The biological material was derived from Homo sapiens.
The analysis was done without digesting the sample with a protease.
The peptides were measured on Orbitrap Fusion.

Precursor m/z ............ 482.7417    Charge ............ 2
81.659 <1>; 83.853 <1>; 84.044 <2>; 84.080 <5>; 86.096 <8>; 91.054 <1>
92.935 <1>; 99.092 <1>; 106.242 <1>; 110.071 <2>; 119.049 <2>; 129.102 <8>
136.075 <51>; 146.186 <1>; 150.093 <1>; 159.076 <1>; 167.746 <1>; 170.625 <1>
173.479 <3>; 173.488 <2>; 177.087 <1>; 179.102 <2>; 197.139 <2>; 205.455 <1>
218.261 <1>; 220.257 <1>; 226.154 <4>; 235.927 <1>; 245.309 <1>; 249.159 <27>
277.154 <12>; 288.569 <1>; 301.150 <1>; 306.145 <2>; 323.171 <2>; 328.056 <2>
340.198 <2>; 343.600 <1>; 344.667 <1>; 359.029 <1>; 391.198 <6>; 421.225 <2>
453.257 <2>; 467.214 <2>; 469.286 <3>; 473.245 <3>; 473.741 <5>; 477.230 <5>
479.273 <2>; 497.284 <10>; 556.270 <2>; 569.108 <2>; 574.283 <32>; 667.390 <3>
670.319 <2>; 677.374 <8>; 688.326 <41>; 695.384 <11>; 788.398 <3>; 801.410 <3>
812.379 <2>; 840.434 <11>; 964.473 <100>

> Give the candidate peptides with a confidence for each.
YLNPKGDSA (firm, 99%)

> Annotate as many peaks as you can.
84.080	K-NH3 immonium
86.096	L/I immonium
136.075	Y immonium
159.076	y2-H2O+
177.087	y2+
226.154	internal PK
249.159	a2+
277.154	b2+
301.150	internal KGD
340.198	internal NPK
344.667	y7++
391.198	b3+
477.230	y5+
556.270	y6-H2O+
574.283	y6+
670.319	y7-H2O+
688.326	y7+
788.398	b7+
801.410	y8+
964.473	precursor+

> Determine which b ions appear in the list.
b2, b3 and b7.

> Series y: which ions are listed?
y2, y5, y6, y7 and y8.